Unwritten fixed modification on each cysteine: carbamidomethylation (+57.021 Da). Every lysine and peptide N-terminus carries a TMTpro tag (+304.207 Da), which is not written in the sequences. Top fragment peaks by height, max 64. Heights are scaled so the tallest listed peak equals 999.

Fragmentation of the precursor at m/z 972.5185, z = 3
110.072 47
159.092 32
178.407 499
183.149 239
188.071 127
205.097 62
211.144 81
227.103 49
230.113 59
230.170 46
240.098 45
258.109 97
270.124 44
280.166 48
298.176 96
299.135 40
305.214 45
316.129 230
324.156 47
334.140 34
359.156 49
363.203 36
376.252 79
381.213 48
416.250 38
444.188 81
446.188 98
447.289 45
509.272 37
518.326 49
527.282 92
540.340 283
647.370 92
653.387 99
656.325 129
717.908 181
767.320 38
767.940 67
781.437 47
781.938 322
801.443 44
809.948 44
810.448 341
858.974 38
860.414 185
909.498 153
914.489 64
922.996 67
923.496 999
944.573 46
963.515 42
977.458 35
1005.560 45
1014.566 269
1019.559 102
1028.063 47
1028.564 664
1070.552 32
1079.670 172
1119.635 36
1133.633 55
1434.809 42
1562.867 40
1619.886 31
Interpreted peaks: 205.097: y1 +W, 334.140: y2 +E, 860.414: y7, 1070.552: y9 +PL, 376.252: b1 +A, 447.289: b2 +A, 518.326: b3 +A, 647.370: b4 +E, 1079.670: b5 +K, 540.340: b5 2+, 653.387: b7 2+ +PE, 1434.809: b8 +E, 717.908: b8 2+, 1562.867: b9 +Q, 781.938: b9 2+, 1619.886: b10 +G, 810.448: b10 2+, 858.974: b11 2+ +P, 923.496: b12 2+ +E, 1028.564: b14 2+ +PL, 1133.633: b16 2+ +PI, 316.129: y2-H2O, 444.188: y3-H2O, 801.443: b10-H2O 2+, 914.489: b12-H2O 2+, 963.515: b13-NH3 2+, 1019.559: b14-H2O 2+, 183.149: internal-PL-CO, 211.144: internal-PL, 227.103: internal-PE, 230.113: internal-TQ, 240.098: internal-EQ-H2O, 258.109: internal-EQ, 280.166: internal-PIS-H2O, 298.176: internal-PIS, 324.156: internal-PEP, 359.156: internal-TQE, 446.188: internal-STQE, 527.282: internal-PISTQ, 656.325: internal-PISTQE, 159.092: immonium W, 305.214: intact tag
What it could be:
* AAAEKPEEQGPEPLPISTQEW	0.99
Modifications: only the fixed ones
Elemental formula: C118[13C]14H205N27[15N]4O42
Calculated mass: 2914.5209 Da
Explained intensity: 75%
Bonds covered: 15 of 20
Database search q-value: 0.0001
Source protein: SIN3-HDAC complex-associated factor (SINHCAF, Q9NP50)
Residues: 201-221

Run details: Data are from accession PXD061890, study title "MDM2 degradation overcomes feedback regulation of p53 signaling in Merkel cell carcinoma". The sample was prepared from Homo sapiens. For digestion, trypsin was used. Instrument: Orbitrap Fusion Lumos, HCD.